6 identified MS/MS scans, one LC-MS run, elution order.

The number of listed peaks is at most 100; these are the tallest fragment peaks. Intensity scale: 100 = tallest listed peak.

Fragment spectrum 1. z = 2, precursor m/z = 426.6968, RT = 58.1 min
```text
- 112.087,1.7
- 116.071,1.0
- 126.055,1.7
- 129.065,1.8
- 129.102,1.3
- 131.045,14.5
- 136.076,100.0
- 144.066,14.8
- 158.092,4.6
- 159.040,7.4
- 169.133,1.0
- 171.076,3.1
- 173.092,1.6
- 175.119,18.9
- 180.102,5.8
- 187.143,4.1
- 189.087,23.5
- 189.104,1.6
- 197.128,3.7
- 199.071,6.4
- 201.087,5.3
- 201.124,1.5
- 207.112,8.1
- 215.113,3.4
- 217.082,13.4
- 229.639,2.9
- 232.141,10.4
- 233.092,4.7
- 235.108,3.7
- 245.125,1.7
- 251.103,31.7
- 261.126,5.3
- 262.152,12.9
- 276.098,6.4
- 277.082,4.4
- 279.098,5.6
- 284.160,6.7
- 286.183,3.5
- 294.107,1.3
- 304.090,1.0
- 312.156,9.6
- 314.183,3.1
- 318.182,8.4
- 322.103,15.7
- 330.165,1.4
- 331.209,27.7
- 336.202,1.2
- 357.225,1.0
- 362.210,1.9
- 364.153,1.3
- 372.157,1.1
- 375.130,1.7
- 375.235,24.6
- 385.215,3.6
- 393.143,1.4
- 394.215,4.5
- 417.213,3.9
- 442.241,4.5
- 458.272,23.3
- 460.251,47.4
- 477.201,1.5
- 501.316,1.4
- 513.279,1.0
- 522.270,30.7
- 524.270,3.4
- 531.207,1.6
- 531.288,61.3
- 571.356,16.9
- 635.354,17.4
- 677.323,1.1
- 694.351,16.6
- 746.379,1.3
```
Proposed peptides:
- (carb)-DYAEVGR (probable, 85%)
- something unlisted (outside chance, 15%)
Calculated mass: 851.3773 Da
Fragment assignments:
175.119  y1+
232.141  y2+
331.209  y3+
460.251  y4+
531.288  y5+
694.351  y6+
159.040  b1+
322.103  b2+
393.143  b3+
158.092  y1-NH3+
215.113  y2-NH3+
314.183  y3-NH3+
442.241  y4-H2O+
513.279  y5-H2O+
677.323  y6-NH3+
304.090  b2-H2O+
375.130  b3-H2O+
131.045  a1+
294.107  a2+
173.092  AE-CO internal
201.087  AE internal
207.112  YA-CO internal
235.108  YA internal
112.087  immonium R-NH3
136.076  immonium Y

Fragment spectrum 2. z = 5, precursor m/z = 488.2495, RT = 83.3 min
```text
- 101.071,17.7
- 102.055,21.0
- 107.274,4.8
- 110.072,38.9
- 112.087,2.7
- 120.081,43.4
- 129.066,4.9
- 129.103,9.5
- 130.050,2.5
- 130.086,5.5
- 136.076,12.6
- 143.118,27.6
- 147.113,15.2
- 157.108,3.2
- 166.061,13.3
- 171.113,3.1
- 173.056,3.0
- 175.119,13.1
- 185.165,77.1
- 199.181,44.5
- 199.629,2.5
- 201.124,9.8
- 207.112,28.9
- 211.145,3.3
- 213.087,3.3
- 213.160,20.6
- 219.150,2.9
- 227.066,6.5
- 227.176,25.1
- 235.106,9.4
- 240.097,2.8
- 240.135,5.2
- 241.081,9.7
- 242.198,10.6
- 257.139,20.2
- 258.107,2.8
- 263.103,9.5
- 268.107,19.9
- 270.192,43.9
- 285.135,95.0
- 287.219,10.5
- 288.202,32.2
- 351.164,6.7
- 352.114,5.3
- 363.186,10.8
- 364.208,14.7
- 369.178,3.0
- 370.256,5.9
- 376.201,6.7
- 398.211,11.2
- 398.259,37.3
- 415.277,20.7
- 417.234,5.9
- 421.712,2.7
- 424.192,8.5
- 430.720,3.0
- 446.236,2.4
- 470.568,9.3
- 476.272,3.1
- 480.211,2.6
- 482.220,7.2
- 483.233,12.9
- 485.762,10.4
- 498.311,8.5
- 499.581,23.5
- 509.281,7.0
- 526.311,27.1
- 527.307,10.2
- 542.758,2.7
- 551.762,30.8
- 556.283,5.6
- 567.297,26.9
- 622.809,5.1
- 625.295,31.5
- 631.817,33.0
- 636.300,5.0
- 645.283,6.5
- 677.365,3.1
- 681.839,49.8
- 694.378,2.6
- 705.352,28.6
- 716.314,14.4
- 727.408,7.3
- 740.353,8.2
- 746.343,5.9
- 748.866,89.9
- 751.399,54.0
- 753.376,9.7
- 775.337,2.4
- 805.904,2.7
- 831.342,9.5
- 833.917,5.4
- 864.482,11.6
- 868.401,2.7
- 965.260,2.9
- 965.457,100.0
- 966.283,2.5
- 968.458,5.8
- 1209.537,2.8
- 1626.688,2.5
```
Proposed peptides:
- RLQQEDGISFEYHRYPELR via the M+1 peak (secure, 99%)
Calculated mass: 2435.1982 Da
Fragment assignments:
175.119  y1+
288.202  y2+
677.365  y5+
417.234  y6++
485.762  y7++
567.297  y8++
631.817  y9++
705.352  y10++
470.568  y10+++
748.866  y11++
499.581  y11+++
833.917  y13++
556.283  y13+++
270.192  b2+
199.629  b3++
526.311  b4+
157.108  y1-H2O+
622.809  y9-H2O++
740.353  y11-NH3++
509.281  b4-NH3+
242.198  a2+
370.256  a3+
498.311  a4+
101.071  immonium Q
102.055  immonium E
110.072  immonium H
112.087  immonium R-NH3
120.081  immonium F
136.076  immonium Y

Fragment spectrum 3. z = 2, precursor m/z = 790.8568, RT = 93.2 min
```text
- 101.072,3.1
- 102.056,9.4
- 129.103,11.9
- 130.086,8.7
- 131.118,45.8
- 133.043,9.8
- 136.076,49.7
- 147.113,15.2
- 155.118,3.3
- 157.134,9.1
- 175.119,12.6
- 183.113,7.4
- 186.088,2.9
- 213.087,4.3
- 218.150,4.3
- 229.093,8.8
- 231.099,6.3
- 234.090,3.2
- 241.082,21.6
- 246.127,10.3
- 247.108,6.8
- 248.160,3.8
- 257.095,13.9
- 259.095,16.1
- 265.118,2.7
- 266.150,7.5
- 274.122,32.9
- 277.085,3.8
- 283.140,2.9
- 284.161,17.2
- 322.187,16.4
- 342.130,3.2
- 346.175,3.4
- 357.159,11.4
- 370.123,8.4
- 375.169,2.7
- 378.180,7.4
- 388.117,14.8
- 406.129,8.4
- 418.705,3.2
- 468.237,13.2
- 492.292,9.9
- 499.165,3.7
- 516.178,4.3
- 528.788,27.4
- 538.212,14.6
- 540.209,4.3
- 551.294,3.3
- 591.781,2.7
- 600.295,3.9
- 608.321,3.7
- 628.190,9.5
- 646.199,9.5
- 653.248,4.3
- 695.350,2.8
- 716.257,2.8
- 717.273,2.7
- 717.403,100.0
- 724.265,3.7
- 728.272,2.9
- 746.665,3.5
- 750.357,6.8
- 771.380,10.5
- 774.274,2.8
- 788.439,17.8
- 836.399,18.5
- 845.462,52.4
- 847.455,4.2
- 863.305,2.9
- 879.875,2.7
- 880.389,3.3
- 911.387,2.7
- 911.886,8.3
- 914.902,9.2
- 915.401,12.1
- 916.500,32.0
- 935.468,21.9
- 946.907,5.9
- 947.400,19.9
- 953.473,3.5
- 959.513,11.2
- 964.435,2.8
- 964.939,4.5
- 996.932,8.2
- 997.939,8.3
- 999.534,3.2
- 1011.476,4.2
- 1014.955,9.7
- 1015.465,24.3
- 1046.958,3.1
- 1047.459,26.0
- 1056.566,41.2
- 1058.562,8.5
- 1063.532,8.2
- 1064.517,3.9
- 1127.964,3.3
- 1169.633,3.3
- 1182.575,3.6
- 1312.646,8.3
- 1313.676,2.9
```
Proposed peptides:
- EEEEM(ox)AGAPQGLFR via the M+1 peak (secure, 99%)
Calculated mass: 1578.6984 Da
Fragment assignments:
175.119  y1+
322.187  y2+
492.292  y4+
717.403  y6+
788.439  y7+
845.462  y8+
916.500  y9+
1063.532  y10+
259.095  b2+
863.305  b8+
999.534  y10-CH4SO+
241.082  b2-H2O+
370.123  b3-H2O+
499.165  b4-H2O+
646.199  b5-H2O+
728.272  b7-CH4SO+
102.056  a1+
231.099  a2+
283.140  PQG internal
388.117  EEM(ox)-H2O internal
406.129  EEM(ox) internal
101.072  immonium Q

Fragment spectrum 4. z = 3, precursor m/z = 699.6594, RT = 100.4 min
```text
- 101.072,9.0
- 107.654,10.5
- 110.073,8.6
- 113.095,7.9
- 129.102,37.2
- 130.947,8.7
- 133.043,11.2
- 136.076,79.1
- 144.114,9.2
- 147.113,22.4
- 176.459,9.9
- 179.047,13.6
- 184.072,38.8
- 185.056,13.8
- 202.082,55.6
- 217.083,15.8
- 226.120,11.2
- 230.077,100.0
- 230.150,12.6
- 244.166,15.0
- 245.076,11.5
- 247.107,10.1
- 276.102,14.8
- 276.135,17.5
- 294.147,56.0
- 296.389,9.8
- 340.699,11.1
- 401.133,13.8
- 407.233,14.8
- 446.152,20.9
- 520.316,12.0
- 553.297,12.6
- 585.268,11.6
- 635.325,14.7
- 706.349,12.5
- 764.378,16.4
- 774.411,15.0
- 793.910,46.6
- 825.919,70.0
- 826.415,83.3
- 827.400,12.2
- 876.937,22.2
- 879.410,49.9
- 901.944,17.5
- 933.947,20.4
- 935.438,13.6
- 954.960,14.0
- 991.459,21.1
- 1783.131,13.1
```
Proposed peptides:
- NDDTPNRQYLDEDLLM(ox)K via the M+1 peak (secure, 99%)
Calculated mass: 2094.9528 Da
Fragment assignments:
147.113  y1+
294.147  y2+
407.233  y3+
520.316  y4+
764.378  y6+
879.410  y7+
825.919  y13++
933.947  y15++
991.459  y16++
230.077  b2+
446.152  b4+
129.102  y1-H2O+
230.150  y2-CH4SO+
276.135  y2-H2O+
793.910  y13-CH4SO++
901.944  y15-CH4SO++
202.082  a2+
217.083  DT internal
245.076  DE internal
101.072  immonium Q
136.076  immonium Y
826.415  y13++ 13C

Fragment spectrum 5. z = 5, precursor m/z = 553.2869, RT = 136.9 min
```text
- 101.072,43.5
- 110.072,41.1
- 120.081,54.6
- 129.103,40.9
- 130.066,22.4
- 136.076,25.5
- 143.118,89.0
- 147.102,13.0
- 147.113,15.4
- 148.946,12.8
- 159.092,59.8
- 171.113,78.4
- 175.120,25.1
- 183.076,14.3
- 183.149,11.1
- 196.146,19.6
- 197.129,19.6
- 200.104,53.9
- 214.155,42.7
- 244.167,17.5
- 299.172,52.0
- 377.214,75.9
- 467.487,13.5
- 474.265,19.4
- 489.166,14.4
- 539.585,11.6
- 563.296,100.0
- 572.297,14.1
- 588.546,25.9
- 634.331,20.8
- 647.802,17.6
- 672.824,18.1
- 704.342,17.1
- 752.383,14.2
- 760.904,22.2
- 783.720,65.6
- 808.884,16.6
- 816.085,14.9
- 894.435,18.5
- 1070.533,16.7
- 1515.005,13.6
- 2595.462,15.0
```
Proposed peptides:
- VAQLPLSLKDNDWHHIC(cam)VAWTTR via the M+2 peak (probable, 85%)
- something unlisted (outside chance, 15%)
Calculated mass: 2759.3966 Da
Fragment assignments:
175.120  y1+
377.214  y3+
563.296  y4+
634.331  y5+
572.297  y9++
783.720  y19+++
171.113  b2+
299.172  b3+
143.118  a2+
200.104  AQ internal
101.072  immonium Q
110.072  immonium H
159.092  immonium W

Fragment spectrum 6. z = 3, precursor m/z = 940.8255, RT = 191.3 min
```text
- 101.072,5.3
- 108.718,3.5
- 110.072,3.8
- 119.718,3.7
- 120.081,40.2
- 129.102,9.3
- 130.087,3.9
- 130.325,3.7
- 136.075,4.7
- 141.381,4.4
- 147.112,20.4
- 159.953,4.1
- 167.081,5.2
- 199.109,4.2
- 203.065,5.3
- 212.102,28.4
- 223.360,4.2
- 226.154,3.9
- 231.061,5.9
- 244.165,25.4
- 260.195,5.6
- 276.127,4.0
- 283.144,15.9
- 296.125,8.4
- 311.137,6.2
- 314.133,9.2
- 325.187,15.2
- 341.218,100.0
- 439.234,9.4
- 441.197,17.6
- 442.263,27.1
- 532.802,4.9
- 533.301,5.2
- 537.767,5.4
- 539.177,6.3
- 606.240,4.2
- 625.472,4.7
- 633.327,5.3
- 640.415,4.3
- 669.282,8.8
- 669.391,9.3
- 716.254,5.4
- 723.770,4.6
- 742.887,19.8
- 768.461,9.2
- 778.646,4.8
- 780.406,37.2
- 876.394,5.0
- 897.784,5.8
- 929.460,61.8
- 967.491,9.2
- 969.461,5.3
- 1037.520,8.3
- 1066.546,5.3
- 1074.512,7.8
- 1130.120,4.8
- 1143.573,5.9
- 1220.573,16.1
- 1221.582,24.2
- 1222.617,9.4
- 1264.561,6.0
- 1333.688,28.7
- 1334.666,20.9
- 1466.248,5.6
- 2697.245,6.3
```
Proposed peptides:
- SRLFEFPLDDLPSEFQQVNITPPK via the M+3 peak (probable, 90%)
Calculated mass: 2816.4385 Da
Fragment assignments:
147.112  y1+
244.165  y2+
341.218  y3+
442.263  y4+
669.391  y6+
768.461  y7+
742.887  y13++
633.327  b5+
780.406  b6+
439.234  b7++
1220.573  b10+
1333.688  b11+
129.102  y1-H2O+
130.087  y1-NH3+
226.154  y2-H2O+
1222.617  y21-NH3++
199.109  TP internal
203.065  DD-CO internal
231.061  DD internal
296.125  PSE-H2O internal
314.133  PSE internal
441.197  PLDD internal
101.072  immonium Q
120.081  immonium F
1221.582  b10+ 13C

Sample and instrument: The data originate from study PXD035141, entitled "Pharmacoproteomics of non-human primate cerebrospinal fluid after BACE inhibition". The sample was obtained from Macaca mulatta. Pharmacoproteomics of rhesus macaque cerebrospinal fluid after a single oral dose of the BACE inhibitor MBI-4 or vehicle, to find in vivo BACE1 substrates. CSF was sampled before dosing and at 12 and 24 h after dosing, with three animals per dose level. Digestion protease: trypsin. The instrument in this experiment was Q Exactive; ions were fragmented by HCD.